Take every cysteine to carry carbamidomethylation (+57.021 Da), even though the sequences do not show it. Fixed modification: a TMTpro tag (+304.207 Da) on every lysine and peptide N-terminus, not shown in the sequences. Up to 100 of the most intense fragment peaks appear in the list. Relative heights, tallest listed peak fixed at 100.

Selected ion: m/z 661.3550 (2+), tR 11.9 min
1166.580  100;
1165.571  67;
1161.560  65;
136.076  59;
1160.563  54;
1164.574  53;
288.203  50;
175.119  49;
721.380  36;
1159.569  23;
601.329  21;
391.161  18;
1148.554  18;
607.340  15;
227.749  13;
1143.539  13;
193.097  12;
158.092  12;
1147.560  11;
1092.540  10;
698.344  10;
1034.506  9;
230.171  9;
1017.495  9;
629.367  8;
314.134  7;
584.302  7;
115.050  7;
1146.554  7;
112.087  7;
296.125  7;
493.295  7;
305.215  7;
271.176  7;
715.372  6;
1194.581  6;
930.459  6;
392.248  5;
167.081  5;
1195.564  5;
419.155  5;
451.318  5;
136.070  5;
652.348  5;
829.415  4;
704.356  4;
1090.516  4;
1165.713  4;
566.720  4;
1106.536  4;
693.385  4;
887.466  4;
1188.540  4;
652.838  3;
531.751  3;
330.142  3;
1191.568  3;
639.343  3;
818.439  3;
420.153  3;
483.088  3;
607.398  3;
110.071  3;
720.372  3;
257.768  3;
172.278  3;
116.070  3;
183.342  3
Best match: STNNPSELR
Certainty: confident
Modified residues: only the fixed ones
Calculated monoisotopic mass: 1320.6958 Da
Error: -0.3 ppm
Bonds covered: 7 of 8
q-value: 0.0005
Source protein: COP9 signalosome complex subunit 3 (COPS3, Q9UNS2)
Position in protein: 268-276
Precursor neutral mass: 1320.695 Da
Specificity: one end was not made by the enzyme
Residues the ladder does not order: S6-E7
Identified fragments:
| m/z | ion |
|---|---|
| 112.087 | immonium R-NH3 |
| 158.092 | y1-NH3 |
| 175.119 | y1 |
| 271.176 | y2-NH3 |
| 288.203 | y2 |
| 296.125 | internal PSE-H2O |
| 305.215 | tag ion |
| 314.134 | internal PSE |
| 330.142 | internal TNN |
| 392.248 | b1 |
| 493.295 | b2 |
| 584.302 | y5-NH3 |
| 601.329 | y5 |
| 607.340 | b3 |
| 652.348 | p-H2O++ |
| 652.838 | p-NH3++ |
| 693.385 | a4 |
| 698.344 | y6-NH3 |
| 704.356 | b4-NH3 |
| 715.372 | y6 |
| 721.380 | b4 |
| 818.439 | b5 |
| 829.415 | y7 |
| 930.459 | y8 |
| 1034.506 | b7 |

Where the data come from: The sample is from Homo sapiens. Experimental condition: material: cells. Protease for the digest: trypsin. The data were collected using HCD fragmentation.